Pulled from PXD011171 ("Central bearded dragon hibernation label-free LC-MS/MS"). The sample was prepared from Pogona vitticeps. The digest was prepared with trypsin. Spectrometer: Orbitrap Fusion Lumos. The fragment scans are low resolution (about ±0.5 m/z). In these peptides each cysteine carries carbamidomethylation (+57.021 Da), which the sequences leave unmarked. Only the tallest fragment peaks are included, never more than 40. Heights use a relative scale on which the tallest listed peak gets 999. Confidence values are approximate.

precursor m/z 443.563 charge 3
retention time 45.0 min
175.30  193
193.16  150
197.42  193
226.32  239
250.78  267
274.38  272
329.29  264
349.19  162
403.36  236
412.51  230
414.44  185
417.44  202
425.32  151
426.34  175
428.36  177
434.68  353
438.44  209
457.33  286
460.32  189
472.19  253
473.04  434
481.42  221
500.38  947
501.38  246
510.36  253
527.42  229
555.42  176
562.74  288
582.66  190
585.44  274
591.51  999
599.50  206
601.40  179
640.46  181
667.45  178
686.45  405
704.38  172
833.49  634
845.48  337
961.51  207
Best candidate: FGYQFTKQGPR
Confidence: 0.99
Calculated monoisotopic mass: 1327.6673 Da | Bonds covered: 9 of 10 | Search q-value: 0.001 | Protein's organism: Pogona vitticeps | Observed mass: 1327.667 Da | Stretches of unproven order: G9-P10
Annotation: y1 (175.30), y3 (329.29), y7++ (417.44), y4 (457.33), y8++ (481.42), y9++ (562.74), y5 (585.44), y10++ (591.51), y6 (686.45), y7 (833.49), y8 (961.51)